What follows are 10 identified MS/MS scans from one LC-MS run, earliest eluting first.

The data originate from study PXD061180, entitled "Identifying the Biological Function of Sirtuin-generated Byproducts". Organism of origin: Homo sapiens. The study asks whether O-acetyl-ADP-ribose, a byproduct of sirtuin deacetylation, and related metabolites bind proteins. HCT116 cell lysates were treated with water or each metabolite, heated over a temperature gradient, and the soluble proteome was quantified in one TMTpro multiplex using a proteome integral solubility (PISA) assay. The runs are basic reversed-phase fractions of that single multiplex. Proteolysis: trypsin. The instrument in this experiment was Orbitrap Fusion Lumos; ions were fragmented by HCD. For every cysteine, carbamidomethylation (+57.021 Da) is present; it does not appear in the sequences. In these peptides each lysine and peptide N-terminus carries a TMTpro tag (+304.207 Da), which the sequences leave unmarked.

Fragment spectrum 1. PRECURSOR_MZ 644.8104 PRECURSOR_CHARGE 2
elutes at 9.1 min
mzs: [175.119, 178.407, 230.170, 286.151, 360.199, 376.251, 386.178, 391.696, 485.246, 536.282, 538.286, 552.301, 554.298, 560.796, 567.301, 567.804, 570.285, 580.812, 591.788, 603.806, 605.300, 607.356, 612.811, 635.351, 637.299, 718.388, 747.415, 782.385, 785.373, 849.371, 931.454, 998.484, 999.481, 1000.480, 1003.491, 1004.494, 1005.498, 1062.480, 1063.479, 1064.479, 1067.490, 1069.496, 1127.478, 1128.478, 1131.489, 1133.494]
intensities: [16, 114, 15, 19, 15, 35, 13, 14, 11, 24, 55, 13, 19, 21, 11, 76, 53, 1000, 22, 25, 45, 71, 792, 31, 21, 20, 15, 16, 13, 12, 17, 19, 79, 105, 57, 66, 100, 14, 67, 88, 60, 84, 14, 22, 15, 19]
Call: ACVM(ox)M(ox)QGR, probability 0.90
PTMs: oxidation on M4 and oxidation on M5
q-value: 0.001
Annotated peaks: 175.119 is y1+, 360.199 is y3+, 376.251 is b1+, 536.282 is b2+, 635.351 is b3+, 782.385 is b4+, 849.371 is y7-CH4SO+, 718.388 is b4-CH4SO+, 607.356 is a3+, 612.811 is parent-CH4SO++

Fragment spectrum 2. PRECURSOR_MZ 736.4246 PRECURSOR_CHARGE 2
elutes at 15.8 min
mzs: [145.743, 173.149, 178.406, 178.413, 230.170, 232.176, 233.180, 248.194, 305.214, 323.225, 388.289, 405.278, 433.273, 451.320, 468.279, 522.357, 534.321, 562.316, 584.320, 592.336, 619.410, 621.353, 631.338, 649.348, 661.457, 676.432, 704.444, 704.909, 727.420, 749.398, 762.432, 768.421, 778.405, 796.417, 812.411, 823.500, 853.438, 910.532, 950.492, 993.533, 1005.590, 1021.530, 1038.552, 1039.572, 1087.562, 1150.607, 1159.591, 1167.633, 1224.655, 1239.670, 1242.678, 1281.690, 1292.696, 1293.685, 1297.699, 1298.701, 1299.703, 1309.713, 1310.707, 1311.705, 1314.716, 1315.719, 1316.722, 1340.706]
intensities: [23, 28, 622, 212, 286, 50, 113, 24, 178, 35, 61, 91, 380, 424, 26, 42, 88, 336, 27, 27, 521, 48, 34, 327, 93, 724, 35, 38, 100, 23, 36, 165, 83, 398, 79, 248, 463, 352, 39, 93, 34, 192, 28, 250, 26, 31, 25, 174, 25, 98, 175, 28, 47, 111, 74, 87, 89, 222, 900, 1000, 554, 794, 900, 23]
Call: QESFGPAK, probability 0.99
PTMs: only the fixed ones
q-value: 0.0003
Annotated peaks: 451.320 is y1+, 522.357 is y2+, 619.410 is y3+, 676.432 is y4+, 823.500 is y5+, 910.532 is y6+, 1039.572 is y7+, 433.273 is b1+, 562.316 is b2+, 649.348 is b3+, 796.417 is b4+, 853.438 is b5+, 950.492 is b6+, 1021.530 is b7+, 631.338 is b3-H2O+, 778.405 is b4-H2O+, 405.278 is a1+, 534.321 is a2+, 621.353 is a3+, 768.421 is a4+, 993.533 is a7+, 727.420 is parent-H2O++, 305.214 is cleaved tag

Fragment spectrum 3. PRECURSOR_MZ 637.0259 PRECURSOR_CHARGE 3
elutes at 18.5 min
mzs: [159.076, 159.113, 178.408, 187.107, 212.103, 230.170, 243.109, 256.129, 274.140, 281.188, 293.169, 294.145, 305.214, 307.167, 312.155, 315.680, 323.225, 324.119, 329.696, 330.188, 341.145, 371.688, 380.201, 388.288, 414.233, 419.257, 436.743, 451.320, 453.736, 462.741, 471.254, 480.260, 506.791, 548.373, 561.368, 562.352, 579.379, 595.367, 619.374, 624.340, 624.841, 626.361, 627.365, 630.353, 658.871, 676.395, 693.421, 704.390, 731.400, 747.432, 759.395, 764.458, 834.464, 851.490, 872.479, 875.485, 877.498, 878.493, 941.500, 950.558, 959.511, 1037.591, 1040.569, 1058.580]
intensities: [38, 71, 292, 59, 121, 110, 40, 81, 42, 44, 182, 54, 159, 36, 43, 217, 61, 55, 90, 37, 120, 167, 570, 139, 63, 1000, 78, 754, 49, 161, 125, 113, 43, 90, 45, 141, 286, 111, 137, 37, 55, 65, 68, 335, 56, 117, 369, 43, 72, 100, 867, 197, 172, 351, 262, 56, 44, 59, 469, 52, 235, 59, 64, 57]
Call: NPNELSVSANQK, probability 0.99
PTMs: only the fixed ones
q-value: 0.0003
Annotated peaks: 451.320 is y1+, 579.379 is y2+, 693.421 is y3+, 764.458 is y4+, 851.490 is y5+, 950.558 is y6+, 1037.591 is y7+, 419.257 is b1+, 630.353 is b3+, 759.395 is b4+, 872.479 is b5+, 959.511 is b6+, 1058.580 is b7+, 561.368 is y2-H2O+, 562.352 is y2-NH3+, 676.395 is y3-NH3+, 747.432 is y4-NH3+, 834.464 is y5-NH3+, 941.500 is b6-H2O+, 1040.569 is b7-H2O+, 731.400 is a4+, 159.076 is SA internal, 159.113 is SV-CO internal, 187.107 is SV internal, 212.103 is PN internal, 243.109 is NQ internal, 256.129 is SVS-H2O internal, 274.140 is SVS internal, 341.145 is PNE internal, 305.214 is cleaved tag

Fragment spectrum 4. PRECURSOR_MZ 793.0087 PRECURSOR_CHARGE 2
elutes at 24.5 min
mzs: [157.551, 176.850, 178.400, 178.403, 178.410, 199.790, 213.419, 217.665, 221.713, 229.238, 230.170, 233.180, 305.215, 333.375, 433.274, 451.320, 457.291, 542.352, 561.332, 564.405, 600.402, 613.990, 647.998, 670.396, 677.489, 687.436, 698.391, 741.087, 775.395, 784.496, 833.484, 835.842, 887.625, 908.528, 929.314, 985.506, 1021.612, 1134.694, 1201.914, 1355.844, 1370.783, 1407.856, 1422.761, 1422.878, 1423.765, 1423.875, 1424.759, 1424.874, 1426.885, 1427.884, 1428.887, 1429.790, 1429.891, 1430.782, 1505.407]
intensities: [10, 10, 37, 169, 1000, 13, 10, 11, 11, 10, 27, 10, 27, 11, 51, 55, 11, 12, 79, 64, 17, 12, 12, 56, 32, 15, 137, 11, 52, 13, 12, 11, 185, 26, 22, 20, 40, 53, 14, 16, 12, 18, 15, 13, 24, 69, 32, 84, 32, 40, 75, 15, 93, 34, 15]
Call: QQHPLILK, probability 0.98
PTMs: only the fixed ones
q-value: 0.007
Annotated peaks: 451.320 is y1+, 564.405 is y2+, 677.489 is y3+, 887.625 is y5+, 433.274 is b1+, 561.332 is b2+, 698.391 is b3+, 908.528 is b5+, 1021.612 is b6+, 1134.694 is b7+, 670.396 is a3+, 784.496 is parent-NH3++, 305.215 is cleaved tag

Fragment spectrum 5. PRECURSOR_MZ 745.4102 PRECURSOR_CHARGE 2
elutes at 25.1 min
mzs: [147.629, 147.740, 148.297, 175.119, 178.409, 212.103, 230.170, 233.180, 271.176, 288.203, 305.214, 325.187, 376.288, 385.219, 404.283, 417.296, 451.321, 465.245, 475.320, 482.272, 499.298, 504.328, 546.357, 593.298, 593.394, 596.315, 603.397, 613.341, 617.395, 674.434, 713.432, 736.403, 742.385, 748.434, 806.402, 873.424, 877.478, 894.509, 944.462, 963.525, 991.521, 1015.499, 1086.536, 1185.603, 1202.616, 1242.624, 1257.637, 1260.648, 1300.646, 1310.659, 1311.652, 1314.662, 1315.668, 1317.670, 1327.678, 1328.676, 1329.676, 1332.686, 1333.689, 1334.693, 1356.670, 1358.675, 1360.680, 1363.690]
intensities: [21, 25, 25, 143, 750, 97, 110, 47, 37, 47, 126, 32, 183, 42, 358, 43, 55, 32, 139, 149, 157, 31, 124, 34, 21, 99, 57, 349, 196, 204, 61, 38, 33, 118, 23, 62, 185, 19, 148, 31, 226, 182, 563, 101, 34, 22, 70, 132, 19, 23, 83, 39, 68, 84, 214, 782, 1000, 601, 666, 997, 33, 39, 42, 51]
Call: VAAAMENPNLR, probability 0.99
PTMs: only the fixed ones
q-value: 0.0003
Annotated peaks: 175.119 is y1+, 288.203 is y2+, 499.298 is y4+, 613.341 is y5+, 742.385 is y6+, 873.424 is y7+, 944.462 is y8+, 1015.499 is y9+, 1086.536 is y10+, 404.283 is b1+, 475.320 is b2+, 546.357 is b3+, 617.395 is b4+, 748.434 is b5+, 877.478 is b6+, 991.521 is b7+, 1202.616 is b9+, 271.176 is y2-NH3+, 385.219 is y3-NH3+, 482.272 is y4-NH3+, 596.315 is y5-NH3+, 376.288 is a1+, 963.525 is a7+, 736.403 is parent-H2O++, 325.187 is PNL internal, 305.214 is cleaved tag

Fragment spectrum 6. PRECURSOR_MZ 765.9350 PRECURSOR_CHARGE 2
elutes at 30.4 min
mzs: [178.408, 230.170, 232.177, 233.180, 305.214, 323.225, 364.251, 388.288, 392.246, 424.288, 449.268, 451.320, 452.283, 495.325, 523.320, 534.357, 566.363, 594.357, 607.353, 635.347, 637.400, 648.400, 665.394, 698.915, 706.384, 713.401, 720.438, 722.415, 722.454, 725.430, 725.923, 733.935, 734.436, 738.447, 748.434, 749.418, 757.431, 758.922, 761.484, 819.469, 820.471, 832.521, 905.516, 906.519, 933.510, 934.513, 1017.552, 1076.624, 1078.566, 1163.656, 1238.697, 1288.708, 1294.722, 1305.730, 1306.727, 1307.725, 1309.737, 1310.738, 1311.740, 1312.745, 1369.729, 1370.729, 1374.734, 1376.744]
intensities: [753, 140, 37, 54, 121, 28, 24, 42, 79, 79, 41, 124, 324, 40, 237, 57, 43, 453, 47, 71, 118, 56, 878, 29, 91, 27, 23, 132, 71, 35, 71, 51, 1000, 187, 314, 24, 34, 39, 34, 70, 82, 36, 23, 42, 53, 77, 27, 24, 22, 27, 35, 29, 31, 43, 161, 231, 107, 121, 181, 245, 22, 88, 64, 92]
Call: SGWALNM(ox)K, probability 0.90
PTMs: oxidation on M7
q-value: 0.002
Annotated peaks: 451.320 is y1+, 392.246 is b1+, 449.268 is b2+, 635.347 is b3+, 706.384 is b4+, 819.469 is b5+, 933.510 is b6+, 534.357 is y2-CH4SO+, 648.400 is y3-CH4SO+, 761.484 is y4-CH4SO+, 832.521 is y5-CH4SO+, 364.251 is a1+, 607.353 is a3+, 905.516 is a6+, 733.935 is parent-CH4SO++, 305.214 is cleaved tag

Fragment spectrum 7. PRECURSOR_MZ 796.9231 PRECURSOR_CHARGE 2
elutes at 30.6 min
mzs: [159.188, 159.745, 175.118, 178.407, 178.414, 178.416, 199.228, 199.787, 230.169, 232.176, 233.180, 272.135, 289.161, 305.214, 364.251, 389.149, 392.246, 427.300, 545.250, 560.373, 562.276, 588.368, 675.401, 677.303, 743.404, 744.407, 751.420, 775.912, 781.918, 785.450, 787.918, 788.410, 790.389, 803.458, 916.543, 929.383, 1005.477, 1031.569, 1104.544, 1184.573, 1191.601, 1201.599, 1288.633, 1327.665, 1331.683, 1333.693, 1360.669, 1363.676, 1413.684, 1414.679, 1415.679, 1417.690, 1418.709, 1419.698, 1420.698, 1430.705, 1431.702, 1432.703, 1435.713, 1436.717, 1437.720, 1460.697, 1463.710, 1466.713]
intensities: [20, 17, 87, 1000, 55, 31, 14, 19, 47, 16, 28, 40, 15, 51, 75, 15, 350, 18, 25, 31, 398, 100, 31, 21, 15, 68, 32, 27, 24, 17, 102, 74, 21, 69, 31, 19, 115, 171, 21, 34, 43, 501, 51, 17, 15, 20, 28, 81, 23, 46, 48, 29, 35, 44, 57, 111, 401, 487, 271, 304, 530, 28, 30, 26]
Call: SPVSQLDCLNR, probability 0.99
PTMs: only the fixed ones
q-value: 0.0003
Annotated peaks: 175.118 is y1+, 289.161 is y2+, 562.276 is y4+, 677.303 is y5+, 790.389 is y6+, 1005.477 is y8+, 1104.544 is y9+, 1201.599 is y10+, 392.246 is b1+, 588.368 is b3+, 675.401 is b4+, 803.458 is b5+, 916.543 is b6+, 1031.569 is b7+, 1191.601 is b8+, 272.135 is y2-NH3+, 545.250 is y4-NH3+, 1184.573 is y10-NH3+, 785.450 is b5-H2O+, 364.251 is a1+, 560.373 is a3+, 787.918 is parent-H2O++, 788.410 is parent-NH3++, 389.149 is LDC internal, 305.214 is cleaved tag

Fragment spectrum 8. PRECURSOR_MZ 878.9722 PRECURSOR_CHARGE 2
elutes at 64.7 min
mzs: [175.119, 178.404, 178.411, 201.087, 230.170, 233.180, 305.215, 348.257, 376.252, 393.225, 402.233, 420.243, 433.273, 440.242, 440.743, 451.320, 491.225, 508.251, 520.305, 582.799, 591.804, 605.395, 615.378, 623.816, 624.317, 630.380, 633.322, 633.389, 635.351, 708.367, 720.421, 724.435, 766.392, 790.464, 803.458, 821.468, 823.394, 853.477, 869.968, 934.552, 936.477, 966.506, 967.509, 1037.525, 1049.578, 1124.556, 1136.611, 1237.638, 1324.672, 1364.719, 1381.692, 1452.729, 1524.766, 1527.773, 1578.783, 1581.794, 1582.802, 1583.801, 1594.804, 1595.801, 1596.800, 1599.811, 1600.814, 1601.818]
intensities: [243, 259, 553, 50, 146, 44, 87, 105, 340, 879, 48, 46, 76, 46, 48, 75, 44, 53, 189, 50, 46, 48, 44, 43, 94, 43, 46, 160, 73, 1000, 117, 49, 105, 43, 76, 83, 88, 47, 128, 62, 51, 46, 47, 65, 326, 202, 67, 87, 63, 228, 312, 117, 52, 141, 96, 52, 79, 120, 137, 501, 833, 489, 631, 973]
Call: AGSISTLDSLDFAR, probability 0.99
PTMs: only the fixed ones
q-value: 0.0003
Annotated peaks: 175.119 is y1+, 393.225 is y3+, 508.251 is y4+, 708.367 is y6+, 823.394 is y7+, 936.477 is y8+, 1037.525 is y9+, 1124.556 is y10+, 1237.638 is y11+, 1324.672 is y12+, 1381.692 is y13+, 376.252 is b1+, 433.273 is b2+, 520.305 is b3+, 633.389 is b4+, 720.421 is b5+, 821.468 is b6+, 934.552 is b7+, 1049.578 is b8+, 1136.611 is b9+, 1364.719 is b11+, 491.225 is y4-NH3+, 615.378 is b4-H2O+, 803.458 is b6-H2O+, 348.257 is a1+, 605.395 is a4+, 869.968 is parent-H2O++, 305.215 is cleaved tag

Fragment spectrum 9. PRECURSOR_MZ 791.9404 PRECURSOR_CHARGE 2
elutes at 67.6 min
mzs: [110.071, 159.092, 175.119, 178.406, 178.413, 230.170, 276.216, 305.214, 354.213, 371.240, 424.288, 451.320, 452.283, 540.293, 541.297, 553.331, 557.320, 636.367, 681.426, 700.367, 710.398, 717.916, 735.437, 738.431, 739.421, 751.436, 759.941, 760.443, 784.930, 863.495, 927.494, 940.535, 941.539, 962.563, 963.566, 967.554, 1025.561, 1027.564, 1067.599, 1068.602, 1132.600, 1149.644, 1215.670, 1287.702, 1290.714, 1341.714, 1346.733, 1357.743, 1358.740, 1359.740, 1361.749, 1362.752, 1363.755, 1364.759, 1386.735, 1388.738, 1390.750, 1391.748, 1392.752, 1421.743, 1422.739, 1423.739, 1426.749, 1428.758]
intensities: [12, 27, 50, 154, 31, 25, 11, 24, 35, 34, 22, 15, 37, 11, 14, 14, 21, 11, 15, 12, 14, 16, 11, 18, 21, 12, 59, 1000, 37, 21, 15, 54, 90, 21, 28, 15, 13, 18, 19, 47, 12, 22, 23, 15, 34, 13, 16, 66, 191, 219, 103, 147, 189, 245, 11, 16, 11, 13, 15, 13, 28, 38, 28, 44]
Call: FTM(ox)VQVWPVR, probability 0.90
PTMs: oxidation on M3
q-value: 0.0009
Annotated peaks: 175.119 is y1+, 371.240 is y3+, 557.320 is y4+, 452.283 is b1+, 553.331 is b2+, 700.367 is b3+, 927.494 is b5+, 354.213 is y3-NH3+, 540.293 is y4-NH3+, 1067.599 is y9-CH4SO+, 636.367 is b3-CH4SO+, 735.437 is b4-CH4SO+, 863.495 is b5-CH4SO+, 962.563 is b6-CH4SO+, 1390.750 is b9-H2O+, 1391.748 is b9-NH3+, 424.288 is a1+, 759.941 is parent-CH4SO++, 159.092 is W immonium, 305.214 is cleaved tag, 1392.752 is b9-NH3+ iso1

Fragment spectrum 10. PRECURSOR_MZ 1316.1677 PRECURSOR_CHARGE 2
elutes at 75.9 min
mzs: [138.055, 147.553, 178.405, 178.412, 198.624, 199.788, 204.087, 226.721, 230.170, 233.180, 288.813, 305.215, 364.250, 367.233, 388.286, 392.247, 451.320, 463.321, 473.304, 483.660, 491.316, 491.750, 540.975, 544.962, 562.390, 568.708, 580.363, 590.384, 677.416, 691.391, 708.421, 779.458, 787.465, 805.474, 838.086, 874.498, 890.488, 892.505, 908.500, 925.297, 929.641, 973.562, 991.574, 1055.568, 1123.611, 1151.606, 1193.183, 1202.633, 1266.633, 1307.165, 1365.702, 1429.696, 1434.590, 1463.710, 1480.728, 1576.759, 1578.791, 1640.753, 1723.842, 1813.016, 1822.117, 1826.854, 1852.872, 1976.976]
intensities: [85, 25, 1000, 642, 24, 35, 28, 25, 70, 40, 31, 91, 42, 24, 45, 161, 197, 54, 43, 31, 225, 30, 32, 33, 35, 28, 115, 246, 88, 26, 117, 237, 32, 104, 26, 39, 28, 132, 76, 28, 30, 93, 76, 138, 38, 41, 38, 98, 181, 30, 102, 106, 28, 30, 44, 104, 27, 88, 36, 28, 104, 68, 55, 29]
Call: SVVSQSVCDYFFEAQEK, probability 0.99
PTMs: only the fixed ones
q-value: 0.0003
Annotated peaks: 451.320 is y1+, 580.363 is y2+, 708.421 is y3+, 779.458 is y4+, 908.500 is y5+, 1055.568 is y6+, 1202.633 is y7+, 1365.702 is y8+, 1480.728 is y9+, 1640.753 is y10+, 1826.854 is y12+, 392.247 is b1+, 491.316 is b2+, 590.384 is b3+, 677.416 is b4+, 805.474 is b5+, 892.505 is b6+, 991.574 is b7+, 1151.606 is b8+, 1266.633 is b9+, 1429.696 is b10+, 1576.759 is b11+, 1723.842 is b12+, 1852.872 is b13+, 691.391 is y3-NH3+, 890.488 is y5-H2O+, 1463.710 is y9-NH3+, 473.304 is b2-H2O+, 787.465 is b5-H2O+, 874.498 is b6-H2O+, 973.562 is b7-H2O+, 364.250 is a1+, 463.321 is a2+, 562.390 is a3+, 1123.611 is a8+, 1307.165 is parent-H2O++, 305.215 is cleaved tag